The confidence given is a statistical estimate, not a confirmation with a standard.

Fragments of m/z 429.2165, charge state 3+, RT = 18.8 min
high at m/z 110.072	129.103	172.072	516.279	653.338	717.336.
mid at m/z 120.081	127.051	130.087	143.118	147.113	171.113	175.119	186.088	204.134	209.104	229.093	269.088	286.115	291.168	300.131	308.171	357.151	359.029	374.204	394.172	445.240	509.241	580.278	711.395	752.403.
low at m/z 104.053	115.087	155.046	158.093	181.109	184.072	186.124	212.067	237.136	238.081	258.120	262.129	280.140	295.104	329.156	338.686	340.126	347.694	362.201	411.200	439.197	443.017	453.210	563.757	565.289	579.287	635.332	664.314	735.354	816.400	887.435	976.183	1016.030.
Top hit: LGNNAVHAAM[+31.9898]AGK (highly likely)
Formula: C52H88N18O18S | Monoisotopic mass: 1284.6245 Da | Explained intensity: 48%
Fragment ions:
| m/z | ion |
|---|---|
| 147.113 | y1 |
| 204.134 | y2 |
| 509.241 | y5 |
| 580.278 | y6 |
| 717.336 | y7 |
| 816.400 | y8 |
| 887.435 | y9 |
| 171.113 | b2 |
| 129.103 | y1-H2O |
| 130.087 | y1-NH3 |
| 186.124 | y2-H2O |
| 453.210 | b5-NH3 |
| 143.118 | a2 |
| 280.140 | int HAA |
| 286.115 | int GNN |
| 300.131 | int NNA |
| 308.171 | int AVH |
| 357.151 | int GNNA |
| 104.053 | immonium M |
| 110.072 | immonium H |

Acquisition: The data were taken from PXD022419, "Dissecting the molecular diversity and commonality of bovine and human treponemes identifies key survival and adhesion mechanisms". Sample conditions: organism: Treponema sp. T19; material: cell pellet. Protease: trypsin. Note that the instrument was Q Exactive.